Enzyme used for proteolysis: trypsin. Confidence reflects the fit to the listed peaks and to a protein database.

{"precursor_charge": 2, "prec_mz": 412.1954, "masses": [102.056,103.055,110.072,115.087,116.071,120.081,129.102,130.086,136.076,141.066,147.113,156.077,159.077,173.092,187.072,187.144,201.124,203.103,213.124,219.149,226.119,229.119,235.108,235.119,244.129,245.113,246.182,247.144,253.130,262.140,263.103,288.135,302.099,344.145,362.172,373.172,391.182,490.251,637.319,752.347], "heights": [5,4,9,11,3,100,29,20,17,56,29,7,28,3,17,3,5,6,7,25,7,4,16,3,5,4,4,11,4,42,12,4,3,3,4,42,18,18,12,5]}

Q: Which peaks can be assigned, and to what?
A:
147.113 → y1 +K
262.140 → y2 +D
391.182 → y3 +E
490.251 → y4 +V
637.319 → y5 +F
752.347 → y6 +D
187.072 → b2 +AD
129.102 → y1-18
130.086 → y1-17
244.129 → y2-18
245.113 → y2-17
373.172 → y3-18
159.077 → a2
201.124 → VE-28 internal
219.149 → FV-28 internal
229.119 → VE internal
235.108 → DF-28 internal
247.144 → FV internal
263.103 → DF internal
344.145 → VED internal
362.172 → DFV internal
102.056 → imm(E)
120.081 → imm(F)

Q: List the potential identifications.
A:
1) ADFVEDK [0.99]

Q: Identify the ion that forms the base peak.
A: The ion at m/z 120.081 is imm(F), corresponding to the immonium ion of phenylalanine.

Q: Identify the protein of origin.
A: Albumin (Alb, P02770), residues 331 to 337.